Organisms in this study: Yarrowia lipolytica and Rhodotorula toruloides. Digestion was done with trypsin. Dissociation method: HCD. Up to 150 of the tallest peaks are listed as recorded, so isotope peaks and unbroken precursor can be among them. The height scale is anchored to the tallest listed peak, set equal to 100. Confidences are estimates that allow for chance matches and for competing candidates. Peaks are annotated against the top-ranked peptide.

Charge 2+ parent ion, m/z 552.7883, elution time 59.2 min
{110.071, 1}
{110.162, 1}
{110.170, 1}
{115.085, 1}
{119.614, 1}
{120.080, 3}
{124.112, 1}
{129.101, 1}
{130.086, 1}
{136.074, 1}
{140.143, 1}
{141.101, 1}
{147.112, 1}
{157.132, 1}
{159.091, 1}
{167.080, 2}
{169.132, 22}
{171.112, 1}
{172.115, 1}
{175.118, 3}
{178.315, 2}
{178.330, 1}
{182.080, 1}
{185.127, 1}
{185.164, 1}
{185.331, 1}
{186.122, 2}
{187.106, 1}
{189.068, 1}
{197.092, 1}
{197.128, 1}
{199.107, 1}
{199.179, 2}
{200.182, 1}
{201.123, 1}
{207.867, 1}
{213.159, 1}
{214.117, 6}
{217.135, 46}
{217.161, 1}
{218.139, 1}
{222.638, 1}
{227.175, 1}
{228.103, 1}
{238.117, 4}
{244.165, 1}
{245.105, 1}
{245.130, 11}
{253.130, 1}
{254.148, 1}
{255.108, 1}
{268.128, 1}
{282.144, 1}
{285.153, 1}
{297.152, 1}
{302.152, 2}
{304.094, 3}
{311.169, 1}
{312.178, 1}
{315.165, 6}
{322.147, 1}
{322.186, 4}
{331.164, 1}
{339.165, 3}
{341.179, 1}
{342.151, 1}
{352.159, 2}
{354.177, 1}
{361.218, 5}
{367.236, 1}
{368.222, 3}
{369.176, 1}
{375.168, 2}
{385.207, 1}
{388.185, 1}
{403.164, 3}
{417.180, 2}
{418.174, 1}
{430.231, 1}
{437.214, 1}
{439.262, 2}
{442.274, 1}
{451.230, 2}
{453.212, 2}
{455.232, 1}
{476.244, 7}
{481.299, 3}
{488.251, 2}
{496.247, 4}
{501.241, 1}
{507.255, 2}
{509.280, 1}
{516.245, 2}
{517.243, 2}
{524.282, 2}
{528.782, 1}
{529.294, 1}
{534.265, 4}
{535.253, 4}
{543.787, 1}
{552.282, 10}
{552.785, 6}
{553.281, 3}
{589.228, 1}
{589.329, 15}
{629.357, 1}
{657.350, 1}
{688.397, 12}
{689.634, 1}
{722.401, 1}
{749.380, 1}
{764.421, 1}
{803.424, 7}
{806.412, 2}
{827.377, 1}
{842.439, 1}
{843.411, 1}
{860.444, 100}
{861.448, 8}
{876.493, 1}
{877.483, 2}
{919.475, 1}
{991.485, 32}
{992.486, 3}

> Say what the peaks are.
175.118 = y1 | 185.164 = internal VL-CO | 187.106 = internal SV | 189.068 = internal MG | 213.159 = internal VL | 217.135 = a2 | 218.139 = a2 isotope | 245.130 = b2 | 302.152 = b3 | 304.094 = internal MGD | 361.218 = y3 | 385.207 = internal GDVL | 403.164 = internal MGDV | 417.180 = b4 | 476.244 = y4 | 488.251 = a5 | 496.247 = y9²⁺ | 516.245 = b5 | 543.787 = p-H2O²⁺ | 552.785 = p²⁺ | 589.329 = y5 | 688.397 = y6 | 803.424 = y7 | 842.439 = y8-H2O | 843.411 = y8-NH3 | 860.444 = y8 | 861.448 = y8 isotope | 991.485 = y9 | 992.486 = y9 isotope

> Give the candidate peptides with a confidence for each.
IMGDVLDSVR, 0.99

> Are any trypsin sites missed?
Missed sites: 0.